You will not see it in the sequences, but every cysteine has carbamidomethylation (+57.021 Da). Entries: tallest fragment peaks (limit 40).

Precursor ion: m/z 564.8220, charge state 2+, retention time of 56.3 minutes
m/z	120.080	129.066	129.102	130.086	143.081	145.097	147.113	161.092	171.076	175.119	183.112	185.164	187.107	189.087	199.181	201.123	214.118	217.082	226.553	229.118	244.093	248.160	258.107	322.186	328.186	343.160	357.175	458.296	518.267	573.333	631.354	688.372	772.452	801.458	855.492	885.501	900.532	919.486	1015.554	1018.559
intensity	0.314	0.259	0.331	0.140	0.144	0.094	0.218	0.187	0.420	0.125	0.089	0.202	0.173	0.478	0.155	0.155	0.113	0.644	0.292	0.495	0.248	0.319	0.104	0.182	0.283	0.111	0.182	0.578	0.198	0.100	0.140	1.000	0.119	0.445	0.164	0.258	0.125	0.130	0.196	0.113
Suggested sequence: IDVIGITNQR
Probability: 99%
Lower-ranked matches: -
Chemical formula: C48H85N15O16
Error: -0.4 ppm
Matched intensity: 32%
Bond coverage: 7 of 9
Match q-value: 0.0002
Protein match: ATP:glycerol 3-phosphotransferase (Ferpe_0208, H9UA16)
Position in protein: 70-79
Protein's organism: Fervidobacterium pennivorans
Stretches of unproven order: T7-Q9
Interpreted peaks:
175.12,y1 +R
518.27,y4 +TNQ
631.35,y5 +I
688.37,y6 +G
801.46,y7 +I
900.53,y8 +V
1015.55,y9 +D
229.12,b2 +ID
328.19,b3 +V
201.12,a2
Apparently also in the isolation window: TDVNELVM[Oxidation]AKDPLTK [z=3] - y1 147.11, b2 217.08, y2 248.16, y4 458.30, y7 772.45, y8 919.49, y9 1018.56

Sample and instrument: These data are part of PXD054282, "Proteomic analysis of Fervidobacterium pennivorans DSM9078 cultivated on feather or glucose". The sample under study is from Fervidobacterium pennivorans DSM 9078. Sample conditions: strain: DSM 9078; genome: CP003260. The digesting enzyme was trypsin. The instrument used was Orbitrap Exploris 480.